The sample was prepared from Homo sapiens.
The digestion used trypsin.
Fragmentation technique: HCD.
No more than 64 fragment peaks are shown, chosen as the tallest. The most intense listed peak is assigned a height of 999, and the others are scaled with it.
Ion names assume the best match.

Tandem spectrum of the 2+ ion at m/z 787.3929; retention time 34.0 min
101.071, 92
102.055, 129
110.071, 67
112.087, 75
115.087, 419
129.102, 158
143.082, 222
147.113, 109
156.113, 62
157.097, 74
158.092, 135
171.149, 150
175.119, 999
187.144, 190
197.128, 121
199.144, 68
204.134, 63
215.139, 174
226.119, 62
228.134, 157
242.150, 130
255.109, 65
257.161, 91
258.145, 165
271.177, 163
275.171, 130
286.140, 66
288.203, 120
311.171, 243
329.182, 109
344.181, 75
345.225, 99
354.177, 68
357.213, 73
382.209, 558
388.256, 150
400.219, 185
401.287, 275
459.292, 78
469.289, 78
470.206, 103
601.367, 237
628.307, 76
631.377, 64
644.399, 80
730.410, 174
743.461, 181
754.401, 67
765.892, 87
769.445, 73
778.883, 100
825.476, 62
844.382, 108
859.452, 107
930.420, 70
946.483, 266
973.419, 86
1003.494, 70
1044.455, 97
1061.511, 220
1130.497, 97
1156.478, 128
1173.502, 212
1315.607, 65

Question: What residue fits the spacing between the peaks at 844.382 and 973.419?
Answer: They sit 129.037 apart, and that matches glutamate (E) (residue mass 129.043).

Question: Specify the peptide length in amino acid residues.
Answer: Its length is 13 residues.

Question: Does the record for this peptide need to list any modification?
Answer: Yes. What should be reported: carbamylation on the N-terminus.

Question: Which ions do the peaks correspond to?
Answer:
y_1	175.119
a_1	115.087
y_3	401.287
y_8	946.483
y_5	601.367
b_1	143.082
y_9	1061.511
b_10	1173.502
y_6	730.410
y_2-NH3	271.177
y_1-NH3	158.092
b_2	242.150
imm(E)	102.055
b_10-NH3	1156.478
y_2	288.203
a_3	329.182
b_7	844.382
y_7	859.452
prec-NH3++	778.883
b_9	1044.455
b_8	973.419
b_5	628.307
imm(R-NH3)	112.087
y_11-NH3	1315.607

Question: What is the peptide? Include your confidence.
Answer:
1) (carb)-VVDRDSEEAEIIR: 0.99

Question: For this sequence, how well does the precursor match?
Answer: Expected m/z 787.3945; deviation -2.0 ppm.